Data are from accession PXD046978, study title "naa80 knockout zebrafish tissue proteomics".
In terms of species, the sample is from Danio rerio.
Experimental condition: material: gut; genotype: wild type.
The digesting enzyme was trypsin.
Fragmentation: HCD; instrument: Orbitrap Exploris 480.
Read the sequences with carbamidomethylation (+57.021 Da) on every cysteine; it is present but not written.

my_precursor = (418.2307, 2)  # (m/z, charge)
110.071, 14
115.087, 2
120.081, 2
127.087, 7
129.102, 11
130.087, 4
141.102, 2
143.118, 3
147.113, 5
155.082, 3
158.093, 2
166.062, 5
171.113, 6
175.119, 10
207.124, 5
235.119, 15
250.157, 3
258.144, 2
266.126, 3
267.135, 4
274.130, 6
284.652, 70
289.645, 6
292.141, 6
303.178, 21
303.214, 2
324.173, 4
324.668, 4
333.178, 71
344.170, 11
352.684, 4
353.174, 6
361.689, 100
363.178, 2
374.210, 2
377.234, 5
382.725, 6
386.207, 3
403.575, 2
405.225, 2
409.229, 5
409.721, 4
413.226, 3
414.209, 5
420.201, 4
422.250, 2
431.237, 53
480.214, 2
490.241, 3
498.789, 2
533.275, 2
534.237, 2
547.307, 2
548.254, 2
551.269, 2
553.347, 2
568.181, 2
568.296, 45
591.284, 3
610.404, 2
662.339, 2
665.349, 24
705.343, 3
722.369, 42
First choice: IGPHQGAR
Chance of being right: 0.99
Modifications: none
Calculated monoisotopic mass: 834.4460 Da
Bonds covered: 6 of 7
Protein: Dimethylglycine dehydrogenase, mitochondrial (dmgdh, A0AC58IBU5)
Protein positions: 380-387
Measured neutral mass: 834.447 Da
Order not shown by the fragments: G6-A7
Peaks accounted for: 175.119 y1, 303.178 y3, 431.237 y4, 568.296 y5, 284.652 y5(2+), 665.349 y6, 333.178 y6(2+), 722.369 y7, 361.689 y7(2+), 171.113 b2, 405.225 b4, 158.093 y1-NH3, 413.226 y4-H2O, 414.209 y4-NH3, 551.269 y5-NH3, 324.668 y6-NH3(2+), 705.343 y7-NH3, 353.174 y7-NH3(2+), 250.157 b3-H2O, 143.118 a2, 409.229 precursor-H2O(2+), 409.721 precursor-NH3(2+), 127.087 GP-CO internal, 155.082 GP internal, 207.124 PH-CO internal, 235.119 PH internal, 266.126 HQ internal, 292.141 GPH internal, 363.178 PHQ internal, 420.201 GPHQ internal, 110.071 Imm-H